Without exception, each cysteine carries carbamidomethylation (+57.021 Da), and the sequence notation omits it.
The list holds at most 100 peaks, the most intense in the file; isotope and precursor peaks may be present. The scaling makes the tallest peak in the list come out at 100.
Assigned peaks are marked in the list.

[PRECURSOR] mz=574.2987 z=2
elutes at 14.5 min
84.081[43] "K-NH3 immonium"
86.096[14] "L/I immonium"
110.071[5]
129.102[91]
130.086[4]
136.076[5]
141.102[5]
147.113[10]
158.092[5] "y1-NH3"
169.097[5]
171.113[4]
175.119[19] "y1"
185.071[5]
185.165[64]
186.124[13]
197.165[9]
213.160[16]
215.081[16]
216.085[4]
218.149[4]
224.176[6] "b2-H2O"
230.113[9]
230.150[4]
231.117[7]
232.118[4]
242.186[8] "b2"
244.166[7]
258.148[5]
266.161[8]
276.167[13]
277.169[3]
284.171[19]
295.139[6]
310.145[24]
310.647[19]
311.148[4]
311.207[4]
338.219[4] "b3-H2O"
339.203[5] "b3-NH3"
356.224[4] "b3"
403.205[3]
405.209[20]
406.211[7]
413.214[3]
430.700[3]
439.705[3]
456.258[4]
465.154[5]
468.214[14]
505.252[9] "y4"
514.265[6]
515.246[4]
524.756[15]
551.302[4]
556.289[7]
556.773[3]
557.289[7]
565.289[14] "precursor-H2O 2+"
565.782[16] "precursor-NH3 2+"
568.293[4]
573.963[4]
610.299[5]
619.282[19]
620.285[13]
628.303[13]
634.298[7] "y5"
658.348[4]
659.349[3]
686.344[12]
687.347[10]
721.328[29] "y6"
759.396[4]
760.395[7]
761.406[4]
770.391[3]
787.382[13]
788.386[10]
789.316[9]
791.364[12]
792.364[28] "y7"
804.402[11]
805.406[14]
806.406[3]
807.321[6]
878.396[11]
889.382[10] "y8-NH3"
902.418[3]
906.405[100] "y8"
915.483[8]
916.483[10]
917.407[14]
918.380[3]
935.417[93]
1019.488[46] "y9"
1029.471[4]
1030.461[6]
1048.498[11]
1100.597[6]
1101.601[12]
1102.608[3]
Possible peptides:
1. KLNASECVAR, probability 99%
Monoisotopic mass: 1146.5815 Da | Explained intensity: 30% | Observed mass: 1146.583 Da | Order taken from the database: C7-A9

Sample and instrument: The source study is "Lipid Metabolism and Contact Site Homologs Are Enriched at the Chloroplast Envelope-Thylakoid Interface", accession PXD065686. Species: Lathyrus oleraceus. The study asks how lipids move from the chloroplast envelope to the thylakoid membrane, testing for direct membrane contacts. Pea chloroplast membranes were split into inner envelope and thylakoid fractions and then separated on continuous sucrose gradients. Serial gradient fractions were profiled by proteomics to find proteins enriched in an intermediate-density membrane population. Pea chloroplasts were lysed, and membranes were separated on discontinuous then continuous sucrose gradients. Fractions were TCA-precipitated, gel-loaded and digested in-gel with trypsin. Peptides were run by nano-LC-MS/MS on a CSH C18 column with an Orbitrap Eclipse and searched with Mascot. Recorded for this sample: material: chloroplast membrane fraction; extract: sucrose gradient membrane fraction, in-gel tryptic digest. The peptides come from proteins digested with trypsin. Data acquired on Orbitrap Eclipse.